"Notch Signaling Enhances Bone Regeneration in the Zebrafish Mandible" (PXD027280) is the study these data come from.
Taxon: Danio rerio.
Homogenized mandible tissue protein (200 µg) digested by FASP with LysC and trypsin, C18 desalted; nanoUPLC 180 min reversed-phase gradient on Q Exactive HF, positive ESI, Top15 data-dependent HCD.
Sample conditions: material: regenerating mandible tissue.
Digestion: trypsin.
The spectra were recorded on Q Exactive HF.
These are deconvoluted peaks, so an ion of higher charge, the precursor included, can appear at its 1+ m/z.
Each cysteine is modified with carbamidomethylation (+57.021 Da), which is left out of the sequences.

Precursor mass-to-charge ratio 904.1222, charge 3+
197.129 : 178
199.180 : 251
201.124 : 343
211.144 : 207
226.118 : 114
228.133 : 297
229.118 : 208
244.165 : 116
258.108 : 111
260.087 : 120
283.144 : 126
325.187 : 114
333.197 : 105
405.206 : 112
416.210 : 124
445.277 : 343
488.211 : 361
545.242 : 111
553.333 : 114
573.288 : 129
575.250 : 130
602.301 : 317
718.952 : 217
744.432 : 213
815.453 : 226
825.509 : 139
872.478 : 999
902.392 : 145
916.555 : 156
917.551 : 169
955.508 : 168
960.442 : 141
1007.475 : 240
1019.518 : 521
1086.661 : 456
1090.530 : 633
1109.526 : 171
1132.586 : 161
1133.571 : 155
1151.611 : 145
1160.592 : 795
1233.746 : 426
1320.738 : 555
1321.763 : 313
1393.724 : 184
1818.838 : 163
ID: GPGTSFEFALTIVEELM(ox)GAEVAAQVK [90%]
Calculated mass: 2709.3571 Da; Precursor error: -4.6 ppm; Share of listed intensity explained: 31%; Cleavages seen: 7 of 25; Protein: Parkinson disease protein 7 homolog (park7, Q5XJ36); Location: 157-182; Neutral mass: 2709.345 Da
Matched peaks: 445.277 = y4, 744.432 = y7, 815.453 = y8, 872.478 = y9, 1019.518 = y10, 1132.586 = y11, 1007.475 = b10, 955.508 = y10-CH4SO, 1090.530 = b11-H2O, 258.108 = internal GAE